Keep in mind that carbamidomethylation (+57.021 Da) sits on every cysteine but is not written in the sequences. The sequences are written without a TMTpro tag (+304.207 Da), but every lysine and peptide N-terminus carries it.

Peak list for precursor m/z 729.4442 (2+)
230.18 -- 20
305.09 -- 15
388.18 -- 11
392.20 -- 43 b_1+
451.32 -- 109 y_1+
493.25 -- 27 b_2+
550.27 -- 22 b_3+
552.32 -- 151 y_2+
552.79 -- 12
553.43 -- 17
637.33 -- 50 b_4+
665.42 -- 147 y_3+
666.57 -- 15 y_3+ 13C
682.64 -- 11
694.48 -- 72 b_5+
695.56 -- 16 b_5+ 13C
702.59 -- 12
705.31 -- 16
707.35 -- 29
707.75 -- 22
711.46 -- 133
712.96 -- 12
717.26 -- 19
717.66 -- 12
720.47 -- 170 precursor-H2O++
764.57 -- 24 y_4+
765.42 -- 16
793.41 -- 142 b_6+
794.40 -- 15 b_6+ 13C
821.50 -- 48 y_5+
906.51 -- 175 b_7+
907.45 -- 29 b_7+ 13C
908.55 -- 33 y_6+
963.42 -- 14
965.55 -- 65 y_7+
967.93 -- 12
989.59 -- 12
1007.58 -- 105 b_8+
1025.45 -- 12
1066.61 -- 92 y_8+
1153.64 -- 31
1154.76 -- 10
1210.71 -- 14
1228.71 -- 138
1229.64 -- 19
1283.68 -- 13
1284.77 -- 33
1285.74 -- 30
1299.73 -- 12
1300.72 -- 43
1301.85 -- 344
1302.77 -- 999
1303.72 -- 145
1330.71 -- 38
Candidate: STGSGVITK
Probability: 0.99
Close rivals: -
Precursor mass error: -0.5 ppm; Intensity explained: 40%; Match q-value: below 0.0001; Protein: Putative protease (KY5_3795, A0A291QBH1); Location: 125-133; Organism: Streptomyces formicae; Residues the ladder does not order: none

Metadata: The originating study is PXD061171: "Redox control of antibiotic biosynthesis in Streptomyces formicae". Taxon: Streptomyces formicae. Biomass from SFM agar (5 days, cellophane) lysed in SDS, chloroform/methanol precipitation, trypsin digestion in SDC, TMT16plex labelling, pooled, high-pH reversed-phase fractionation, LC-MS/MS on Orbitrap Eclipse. Conditions of this sample: material: whole-cell biomass; medium: SFM agar; time: 5 days growth. Proteolysis: trypsin. MS/MS on Orbitrap Eclipse, fragmentation by CID. Fragment tolerance: 0.5 m/z.